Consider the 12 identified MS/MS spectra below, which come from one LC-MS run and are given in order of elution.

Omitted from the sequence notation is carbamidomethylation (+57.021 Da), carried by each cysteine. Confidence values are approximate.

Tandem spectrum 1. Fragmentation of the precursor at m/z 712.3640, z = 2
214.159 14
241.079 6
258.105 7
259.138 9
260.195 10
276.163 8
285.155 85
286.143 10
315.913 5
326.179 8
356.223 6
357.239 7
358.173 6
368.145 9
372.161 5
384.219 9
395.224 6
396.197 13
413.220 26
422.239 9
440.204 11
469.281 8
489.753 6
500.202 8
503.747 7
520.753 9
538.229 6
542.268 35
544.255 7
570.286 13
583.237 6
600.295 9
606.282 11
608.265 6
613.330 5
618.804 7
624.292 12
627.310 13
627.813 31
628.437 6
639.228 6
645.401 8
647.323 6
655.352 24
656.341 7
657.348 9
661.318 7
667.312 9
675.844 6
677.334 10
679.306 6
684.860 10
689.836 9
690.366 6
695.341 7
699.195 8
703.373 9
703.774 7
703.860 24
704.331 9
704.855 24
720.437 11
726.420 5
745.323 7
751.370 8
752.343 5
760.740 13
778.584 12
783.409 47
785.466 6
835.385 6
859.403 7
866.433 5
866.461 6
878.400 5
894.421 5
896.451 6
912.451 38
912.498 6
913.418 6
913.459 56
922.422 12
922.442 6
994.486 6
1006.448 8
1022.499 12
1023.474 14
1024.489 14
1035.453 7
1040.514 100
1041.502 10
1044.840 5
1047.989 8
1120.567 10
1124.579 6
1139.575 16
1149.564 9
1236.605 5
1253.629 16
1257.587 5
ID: GLNVQEQLEHTR (firm)
Fragment assignments: [(258.105, "int QE"), (259.138, "y2-NH3"), (276.163, "y2"), (285.155, "b3"), (384.219, "b4"), (396.197, "y3-NH3"), (413.220, "y3"), (520.753, "y8 2+"), (542.268, "y4"), (570.286, "y9 2+"), (618.804, "y10-NH3 2+"), (624.292, "b6-NH3"), (627.310, "y10 2+"), (655.352, "y5"), (703.373, "parent-H2O 2+"), (703.860, "parent-NH3 2+"), (751.370, "b7-H2O"), (752.343, "b7-NH3"), (783.409, "y6"), (912.451, "y7"), (994.486, "b9-NH3"), (1022.499, "y8-H2O"), (1023.474, "y8-NH3"), (1040.514, "y8"), (1139.575, "y9"), (1236.605, "y10-NH3"), (1253.629, "y10")]

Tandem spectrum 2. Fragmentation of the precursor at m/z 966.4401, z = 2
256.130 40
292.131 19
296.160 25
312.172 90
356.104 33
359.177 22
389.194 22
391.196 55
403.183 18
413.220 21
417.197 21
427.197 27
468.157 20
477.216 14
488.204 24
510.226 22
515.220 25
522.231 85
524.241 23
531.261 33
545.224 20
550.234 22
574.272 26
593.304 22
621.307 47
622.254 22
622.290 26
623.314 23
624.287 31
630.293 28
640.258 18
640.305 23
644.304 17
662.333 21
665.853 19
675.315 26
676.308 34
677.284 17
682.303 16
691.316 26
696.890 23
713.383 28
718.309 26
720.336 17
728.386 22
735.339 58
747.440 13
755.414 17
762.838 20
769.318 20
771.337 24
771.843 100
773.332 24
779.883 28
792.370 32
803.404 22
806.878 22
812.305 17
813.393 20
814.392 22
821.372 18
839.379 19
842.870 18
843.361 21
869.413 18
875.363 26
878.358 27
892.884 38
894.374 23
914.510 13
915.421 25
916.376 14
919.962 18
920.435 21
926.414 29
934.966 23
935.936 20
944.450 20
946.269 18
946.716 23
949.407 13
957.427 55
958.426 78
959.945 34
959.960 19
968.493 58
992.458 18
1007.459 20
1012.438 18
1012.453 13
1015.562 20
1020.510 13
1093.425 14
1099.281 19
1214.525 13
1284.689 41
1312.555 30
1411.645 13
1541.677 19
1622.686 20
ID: YQVMVNGQSSYTFDHR (firm)
Fragment assignments: [(292.131, "b2"), (312.172, "y2"), (359.177, "int QVM"), (391.196, "b3"), (427.197, "y3"), (522.231, "b4"), (574.272, "y4"), (621.307, "b5"), (675.315, "y5"), (718.309, "b6-NH3"), (735.339, "b6"), (762.838, "y13-NH3 2+"), (771.337, "y13 2+"), (792.370, "b7"), (821.372, "y6-NH3"), (920.435, "b8"), (957.427, "parent-H2O 2+"), (1007.459, "b9"), (1012.453, "y8"), (1541.677, "y13")]

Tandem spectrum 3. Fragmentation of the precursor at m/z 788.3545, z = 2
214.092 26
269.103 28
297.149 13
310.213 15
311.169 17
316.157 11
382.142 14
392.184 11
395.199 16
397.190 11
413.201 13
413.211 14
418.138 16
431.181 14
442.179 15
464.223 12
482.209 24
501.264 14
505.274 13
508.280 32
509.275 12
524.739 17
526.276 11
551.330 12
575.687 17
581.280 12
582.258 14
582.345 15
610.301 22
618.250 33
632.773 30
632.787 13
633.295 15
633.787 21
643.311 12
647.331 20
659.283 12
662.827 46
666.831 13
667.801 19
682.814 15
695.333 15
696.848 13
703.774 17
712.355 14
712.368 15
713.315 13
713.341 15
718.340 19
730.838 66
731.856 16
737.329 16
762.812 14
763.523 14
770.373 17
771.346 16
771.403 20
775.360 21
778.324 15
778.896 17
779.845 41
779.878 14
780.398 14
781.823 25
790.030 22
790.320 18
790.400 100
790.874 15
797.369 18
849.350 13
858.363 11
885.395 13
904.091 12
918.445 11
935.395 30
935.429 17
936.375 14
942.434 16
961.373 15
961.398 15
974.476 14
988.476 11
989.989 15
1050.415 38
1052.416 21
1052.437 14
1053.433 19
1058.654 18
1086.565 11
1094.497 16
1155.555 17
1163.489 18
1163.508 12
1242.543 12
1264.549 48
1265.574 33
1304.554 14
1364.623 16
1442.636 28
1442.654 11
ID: DPVTIDCGHVFCR (firm)
Fragment assignments: [(395.199, "b4-H2O"), (413.201, "b4"), (482.209, "y3"), (508.280, "b5-H2O"), (526.276, "b5"), (581.280, "y4"), (582.258, "y9 2+"), (632.787, "y10 2+"), (718.340, "y5"), (730.838, "y12 2+"), (775.360, "y6"), (779.845, "parent-NH3 2+"), (858.363, "b8"), (935.395, "y7"), (1050.415, "y8"), (1094.497, "b10"), (1163.508, "y9"), (1264.549, "y10"), (1442.654, "y12-H2O")]

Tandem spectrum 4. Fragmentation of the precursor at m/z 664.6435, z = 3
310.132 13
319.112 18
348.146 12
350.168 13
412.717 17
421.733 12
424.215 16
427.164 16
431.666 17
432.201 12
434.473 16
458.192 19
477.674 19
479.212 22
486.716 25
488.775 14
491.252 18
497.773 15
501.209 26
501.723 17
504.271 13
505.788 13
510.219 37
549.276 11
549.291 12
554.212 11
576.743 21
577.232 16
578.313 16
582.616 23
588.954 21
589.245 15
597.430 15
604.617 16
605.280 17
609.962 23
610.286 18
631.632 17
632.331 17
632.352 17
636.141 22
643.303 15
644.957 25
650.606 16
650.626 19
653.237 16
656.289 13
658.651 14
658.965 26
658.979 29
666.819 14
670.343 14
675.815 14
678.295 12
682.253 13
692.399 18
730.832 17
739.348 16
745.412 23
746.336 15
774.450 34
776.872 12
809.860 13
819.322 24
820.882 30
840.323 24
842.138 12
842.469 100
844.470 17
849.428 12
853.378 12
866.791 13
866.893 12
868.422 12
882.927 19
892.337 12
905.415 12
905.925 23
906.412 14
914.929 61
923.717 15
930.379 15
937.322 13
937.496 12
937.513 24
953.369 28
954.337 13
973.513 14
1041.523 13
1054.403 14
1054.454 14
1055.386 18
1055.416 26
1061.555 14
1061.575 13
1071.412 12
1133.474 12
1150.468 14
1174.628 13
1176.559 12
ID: DNWHEHISMPLQTDLR (good)
Fragment assignments: [(421.733, "y7 2+"), (458.192, "b7-NH3 2+"), (501.209, "b8-H2O 2+"), (504.271, "y4"), (510.219, "b8 2+"), (578.313, "y10-H2O 2+"), (632.331, "y5"), (658.651, "parent-H2O 3+"), (658.979, "parent-NH3 3+"), (682.253, "b5"), (745.412, "y6"), (819.322, "b6"), (842.469, "y7"), (973.513, "y8"), (1150.468, "b9")]

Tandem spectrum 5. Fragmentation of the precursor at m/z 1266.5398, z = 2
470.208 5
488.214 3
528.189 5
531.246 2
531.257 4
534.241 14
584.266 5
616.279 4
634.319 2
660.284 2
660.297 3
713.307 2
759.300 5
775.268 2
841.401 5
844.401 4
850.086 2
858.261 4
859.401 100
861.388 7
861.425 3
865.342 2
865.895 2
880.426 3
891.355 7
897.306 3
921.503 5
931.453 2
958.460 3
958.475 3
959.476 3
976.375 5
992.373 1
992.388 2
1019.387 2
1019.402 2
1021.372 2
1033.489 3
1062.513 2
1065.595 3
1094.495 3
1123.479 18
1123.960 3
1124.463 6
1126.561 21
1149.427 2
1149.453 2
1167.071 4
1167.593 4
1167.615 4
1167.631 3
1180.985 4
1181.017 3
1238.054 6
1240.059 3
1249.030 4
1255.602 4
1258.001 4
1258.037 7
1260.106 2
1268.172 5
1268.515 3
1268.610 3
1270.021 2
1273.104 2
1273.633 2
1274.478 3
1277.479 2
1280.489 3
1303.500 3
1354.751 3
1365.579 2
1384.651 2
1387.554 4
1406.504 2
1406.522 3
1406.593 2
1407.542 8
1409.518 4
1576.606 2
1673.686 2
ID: ATNPFEDDEEEEPAVPEVEEEK (good)
Fragment assignments: [(488.214, "int NPFE"), (531.257, "b5"), (534.241, "y4"), (616.279, "y5-NH3"), (660.297, "b6"), (841.401, "y7-H2O"), (859.401, "y7"), (958.475, "y8"), (959.476, "y8 M+1"), (1019.402, "b9"), (1123.479, "y19 2+"), (1126.561, "y10"), (1255.602, "y11"), (1258.037, "parent-NH3 2+"), (1277.479, "b11"), (1384.651, "y12"), (1406.522, "b12"), (1673.686, "b15")]

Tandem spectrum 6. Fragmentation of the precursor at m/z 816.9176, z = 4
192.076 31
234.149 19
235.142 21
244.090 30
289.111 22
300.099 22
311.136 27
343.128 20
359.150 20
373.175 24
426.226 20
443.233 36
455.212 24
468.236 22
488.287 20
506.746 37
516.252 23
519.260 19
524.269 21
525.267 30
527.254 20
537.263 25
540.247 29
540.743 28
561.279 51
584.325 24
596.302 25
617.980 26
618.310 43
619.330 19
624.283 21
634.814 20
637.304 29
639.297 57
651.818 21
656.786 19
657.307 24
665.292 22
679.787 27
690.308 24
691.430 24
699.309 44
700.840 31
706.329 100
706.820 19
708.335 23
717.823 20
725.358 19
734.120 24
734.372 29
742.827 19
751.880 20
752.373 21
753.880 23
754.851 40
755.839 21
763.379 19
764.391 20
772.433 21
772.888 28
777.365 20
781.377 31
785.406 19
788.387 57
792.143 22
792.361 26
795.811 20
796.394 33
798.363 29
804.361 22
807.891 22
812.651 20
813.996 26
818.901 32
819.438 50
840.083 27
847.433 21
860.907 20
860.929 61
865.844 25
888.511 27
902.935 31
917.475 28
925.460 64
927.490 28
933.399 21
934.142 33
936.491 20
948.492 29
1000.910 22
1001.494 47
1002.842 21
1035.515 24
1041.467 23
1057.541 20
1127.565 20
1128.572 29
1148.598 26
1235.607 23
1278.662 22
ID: VYAHIYHQHFDPVIQLQEEAHLNTSFK (good)
Fragment assignments: [(235.142, "a2"), (506.746, "b8 2+"), (584.325, "b5"), (596.302, "y5"), (706.329, "b11 2+"), (754.851, "b12 2+"), (772.888, "y13 2+"), (792.143, "y26 4+"), (812.651, "parent-NH3 4+"), (840.083, "y21 3+"), (860.929, "b14 2+"), (917.475, "y8"), (927.490, "y16 2+"), (1001.494, "y25 3+")]

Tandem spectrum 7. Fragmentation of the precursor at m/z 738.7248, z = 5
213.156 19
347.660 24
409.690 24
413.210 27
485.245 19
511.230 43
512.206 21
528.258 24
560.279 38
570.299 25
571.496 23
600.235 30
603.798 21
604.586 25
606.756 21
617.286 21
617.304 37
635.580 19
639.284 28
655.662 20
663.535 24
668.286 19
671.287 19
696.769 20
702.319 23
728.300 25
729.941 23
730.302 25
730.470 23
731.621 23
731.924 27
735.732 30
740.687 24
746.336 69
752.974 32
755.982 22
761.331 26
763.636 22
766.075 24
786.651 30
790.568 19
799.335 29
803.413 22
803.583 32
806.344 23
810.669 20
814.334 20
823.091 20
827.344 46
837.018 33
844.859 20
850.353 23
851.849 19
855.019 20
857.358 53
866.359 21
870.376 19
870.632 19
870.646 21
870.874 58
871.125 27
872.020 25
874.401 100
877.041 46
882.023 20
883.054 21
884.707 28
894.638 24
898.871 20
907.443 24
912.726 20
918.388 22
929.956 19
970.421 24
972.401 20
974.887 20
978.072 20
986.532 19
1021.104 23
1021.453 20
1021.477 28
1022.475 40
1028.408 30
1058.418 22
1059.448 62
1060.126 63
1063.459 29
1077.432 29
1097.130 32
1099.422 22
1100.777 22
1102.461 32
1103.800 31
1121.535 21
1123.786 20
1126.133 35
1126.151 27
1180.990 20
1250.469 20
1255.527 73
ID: VLTAMNQTWHPEHFFCSHCGEVFGAEGFHEK (good)
Fragment assignments: [(213.156, "b2"), (413.210, "y3"), (511.230, "y9 2+"), (560.279, "y4"), (617.304, "y5"), (746.336, "y6"), (761.331, "y19 3+"), (814.334, "b20 3+"), (857.358, "b21 3+"), (874.401, "y8"), (978.072, "y24 3+"), (1021.477, "y9"), (1102.461, "y27 3+"), (1126.151, "y28 3+")]

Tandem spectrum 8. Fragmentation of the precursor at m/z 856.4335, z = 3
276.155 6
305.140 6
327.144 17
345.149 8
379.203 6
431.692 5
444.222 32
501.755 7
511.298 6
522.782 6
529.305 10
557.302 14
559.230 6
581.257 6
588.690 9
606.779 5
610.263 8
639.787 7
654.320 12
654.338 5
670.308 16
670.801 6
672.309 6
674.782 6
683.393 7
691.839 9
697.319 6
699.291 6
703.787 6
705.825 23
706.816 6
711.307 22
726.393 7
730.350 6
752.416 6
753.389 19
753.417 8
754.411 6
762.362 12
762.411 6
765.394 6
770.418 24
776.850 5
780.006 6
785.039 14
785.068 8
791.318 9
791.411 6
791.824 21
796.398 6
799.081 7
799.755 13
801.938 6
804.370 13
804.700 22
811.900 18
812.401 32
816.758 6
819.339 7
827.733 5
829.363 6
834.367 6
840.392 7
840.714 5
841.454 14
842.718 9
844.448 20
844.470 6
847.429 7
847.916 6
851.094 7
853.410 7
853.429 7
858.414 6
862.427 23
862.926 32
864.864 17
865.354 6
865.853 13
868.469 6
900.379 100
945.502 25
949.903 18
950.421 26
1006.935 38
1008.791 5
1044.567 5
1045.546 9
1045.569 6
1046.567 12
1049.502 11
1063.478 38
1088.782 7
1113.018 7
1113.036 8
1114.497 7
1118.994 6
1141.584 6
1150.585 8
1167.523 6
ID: GDLSGHFEHLM[+15.9949]VALVTPPAVFDAK (good)
Fragment assignments: [(522.782, "y10 2+"), (670.308, "b12 2+"), (705.825, "b13 2+"), (762.362, "b14 2+"), (799.081, "y22 3+"), (811.900, "b15 2+"), (812.401, "b15 2+ M+1"), (844.448, "y8"), (853.429, "b16-H2O 2+"), (862.427, "b16 2+"), (862.926, "b16 2+ M+1"), (945.502, "y9"), (1044.567, "y10"), (1045.569, "y10 M+1"), (1141.584, "y21 2+")]

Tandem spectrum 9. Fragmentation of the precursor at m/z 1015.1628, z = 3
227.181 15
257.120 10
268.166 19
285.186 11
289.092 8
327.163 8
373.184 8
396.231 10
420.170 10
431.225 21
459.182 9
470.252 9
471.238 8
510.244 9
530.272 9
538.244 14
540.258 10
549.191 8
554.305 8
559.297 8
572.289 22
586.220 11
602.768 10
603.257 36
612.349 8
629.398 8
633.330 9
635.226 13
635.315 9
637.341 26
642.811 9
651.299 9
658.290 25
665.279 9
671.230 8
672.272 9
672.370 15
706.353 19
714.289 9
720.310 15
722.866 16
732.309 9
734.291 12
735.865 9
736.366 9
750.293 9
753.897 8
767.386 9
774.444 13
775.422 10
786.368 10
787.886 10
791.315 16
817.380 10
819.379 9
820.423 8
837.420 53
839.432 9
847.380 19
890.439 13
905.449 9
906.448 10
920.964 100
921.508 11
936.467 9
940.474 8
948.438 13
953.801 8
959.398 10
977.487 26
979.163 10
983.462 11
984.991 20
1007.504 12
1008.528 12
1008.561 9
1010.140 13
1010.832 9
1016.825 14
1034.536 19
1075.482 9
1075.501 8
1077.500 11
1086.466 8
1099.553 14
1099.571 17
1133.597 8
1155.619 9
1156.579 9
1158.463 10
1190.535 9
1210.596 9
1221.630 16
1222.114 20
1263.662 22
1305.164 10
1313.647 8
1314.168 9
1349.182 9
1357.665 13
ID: VSCAGQMLEVQPGLYFGGAAAVAEPDHLR (good)
Fragment assignments: [(268.166, "int PGL"), (586.220, "b6-NH3"), (603.257, "b6"), (635.315, "int PGLYFG"), (637.341, "y5"), (734.291, "b7"), (819.379, "a8"), (837.420, "y7"), (847.380, "b8"), (920.964, "y18 2+"), (959.398, "b9-NH3"), (984.991, "y19 2+"), (1034.536, "y20 2+"), (1075.482, "b10"), (1155.619, "y22 2+"), (1263.662, "y13"), (1305.164, "y25-NH3 2+"), (1313.647, "y25 2+"), (1349.182, "y26 2+")]

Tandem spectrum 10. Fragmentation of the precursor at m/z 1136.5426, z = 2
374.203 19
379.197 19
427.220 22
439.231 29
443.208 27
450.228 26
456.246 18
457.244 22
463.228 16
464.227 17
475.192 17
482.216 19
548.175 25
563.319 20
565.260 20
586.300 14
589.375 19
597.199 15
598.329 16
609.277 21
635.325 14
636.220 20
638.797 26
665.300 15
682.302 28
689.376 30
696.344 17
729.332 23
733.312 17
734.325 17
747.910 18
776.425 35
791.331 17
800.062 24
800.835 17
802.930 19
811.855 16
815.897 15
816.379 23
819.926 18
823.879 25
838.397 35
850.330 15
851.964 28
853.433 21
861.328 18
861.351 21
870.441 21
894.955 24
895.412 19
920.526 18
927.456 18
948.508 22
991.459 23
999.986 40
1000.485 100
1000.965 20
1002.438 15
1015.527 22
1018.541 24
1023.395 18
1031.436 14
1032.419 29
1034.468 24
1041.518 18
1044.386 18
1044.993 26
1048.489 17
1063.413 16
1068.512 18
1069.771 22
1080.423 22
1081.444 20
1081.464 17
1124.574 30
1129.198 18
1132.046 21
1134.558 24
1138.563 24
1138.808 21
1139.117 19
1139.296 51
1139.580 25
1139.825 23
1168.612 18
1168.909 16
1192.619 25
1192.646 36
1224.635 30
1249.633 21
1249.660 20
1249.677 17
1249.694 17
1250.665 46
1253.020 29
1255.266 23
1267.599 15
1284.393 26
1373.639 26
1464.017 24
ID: GESPLTDCYGPFSGQLIATMK (good)
Fragment assignments: [(379.197, "y3"), (450.228, "y4"), (563.319, "y5"), (682.302, "b7-H2O"), (948.508, "y9"), (991.459, "y18-NH3 2+"), (999.986, "y18 2+"), (1023.395, "b9"), (1080.423, "b10"), (1192.646, "y11"), (1249.660, "y12")]

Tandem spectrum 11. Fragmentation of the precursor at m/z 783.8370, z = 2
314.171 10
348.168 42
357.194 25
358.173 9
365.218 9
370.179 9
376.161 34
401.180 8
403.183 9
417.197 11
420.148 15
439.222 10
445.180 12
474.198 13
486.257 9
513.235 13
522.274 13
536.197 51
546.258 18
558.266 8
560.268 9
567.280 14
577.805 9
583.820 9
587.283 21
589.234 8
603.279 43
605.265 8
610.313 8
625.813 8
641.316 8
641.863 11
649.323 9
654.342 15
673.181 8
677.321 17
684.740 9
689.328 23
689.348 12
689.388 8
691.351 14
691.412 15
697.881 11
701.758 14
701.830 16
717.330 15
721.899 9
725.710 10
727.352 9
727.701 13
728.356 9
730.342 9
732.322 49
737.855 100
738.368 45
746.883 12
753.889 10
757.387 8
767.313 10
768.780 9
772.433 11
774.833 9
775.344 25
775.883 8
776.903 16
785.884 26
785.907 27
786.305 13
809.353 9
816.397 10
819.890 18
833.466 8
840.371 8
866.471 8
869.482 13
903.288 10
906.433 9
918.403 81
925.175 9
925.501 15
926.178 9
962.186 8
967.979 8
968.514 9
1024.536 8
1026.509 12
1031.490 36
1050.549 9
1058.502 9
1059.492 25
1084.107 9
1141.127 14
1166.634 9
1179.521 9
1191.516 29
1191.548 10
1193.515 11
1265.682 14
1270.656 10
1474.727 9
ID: FNNCTNDM[+15.9949]FLFK (good)
Fragment assignments: [(348.168, "a3"), (376.161, "b3"), (536.197, "b4"), (774.833, "parent-H2O 2+"), (816.397, "y6"), (1031.490, "y8"), (1191.516, "y9")]

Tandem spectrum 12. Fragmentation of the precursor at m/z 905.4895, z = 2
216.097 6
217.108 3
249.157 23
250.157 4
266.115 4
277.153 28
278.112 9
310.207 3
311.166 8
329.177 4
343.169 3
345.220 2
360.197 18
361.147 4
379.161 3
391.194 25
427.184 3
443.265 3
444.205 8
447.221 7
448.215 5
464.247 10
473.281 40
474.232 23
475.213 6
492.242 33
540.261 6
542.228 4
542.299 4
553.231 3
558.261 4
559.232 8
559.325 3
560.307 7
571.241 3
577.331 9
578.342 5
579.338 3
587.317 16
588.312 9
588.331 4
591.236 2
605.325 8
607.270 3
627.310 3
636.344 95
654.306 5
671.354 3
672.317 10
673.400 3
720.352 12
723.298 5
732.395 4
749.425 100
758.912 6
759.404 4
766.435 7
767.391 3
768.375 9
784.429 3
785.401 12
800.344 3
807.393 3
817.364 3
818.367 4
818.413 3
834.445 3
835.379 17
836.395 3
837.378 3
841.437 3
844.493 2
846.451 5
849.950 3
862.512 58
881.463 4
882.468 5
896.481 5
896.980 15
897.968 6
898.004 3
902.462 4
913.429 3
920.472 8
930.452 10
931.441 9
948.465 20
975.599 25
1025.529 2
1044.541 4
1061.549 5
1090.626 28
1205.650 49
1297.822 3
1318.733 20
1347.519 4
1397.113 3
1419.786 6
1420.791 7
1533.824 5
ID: LYNTLDDLLLYINAR (firm)
Fragment assignments: [(216.097, "int NT"), (249.157, "a2"), (277.153, "b2"), (278.112, "int YN"), (343.169, "y3-NH3"), (360.197, "y3"), (361.147, "int YNT-H2O"), (379.161, "int YNT"), (391.194, "b3"), (444.205, "int NTLD"), (464.247, "a4"), (473.281, "y4"), (474.232, "b4-H2O"), (475.213, "b4-NH3"), (492.242, "b4"), (577.331, "a5"), (587.317, "b5-H2O"), (605.325, "b5"), (636.344, "y5"), (720.352, "b6"), (732.395, "y6-NH3"), (749.425, "y6"), (758.912, "y13-NH3 2+"), (817.364, "b7-H2O"), (835.379, "b7"), (862.512, "y7"), (896.481, "parent-H2O 2+"), (896.980, "parent-NH3 2+"), (920.472, "a8"), (930.452, "b8-H2O"), (931.441, "b8-NH3"), (948.465, "b8"), (975.599, "y8"), (1061.549, "b9"), (1090.626, "y9"), (1205.650, "y10"), (1318.733, "y11"), (1419.786, "y12"), (1420.791, "y12 M+1"), (1533.824, "y13")]

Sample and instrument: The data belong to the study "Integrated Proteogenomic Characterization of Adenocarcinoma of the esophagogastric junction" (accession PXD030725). organism=Homo sapiens. Proteomic and phosphoproteomic profiling of esophagogastric junction adenocarcinoma tumors and paired normal adjacent tissues from patients. The design supports tumor versus normal adjacent tissue comparisons and comparison of proteomic subtypes among tumors. Conditions of this sample: material: esophagogastric junction tissue. Digest: trypsin. Spectra were acquired on autoflex.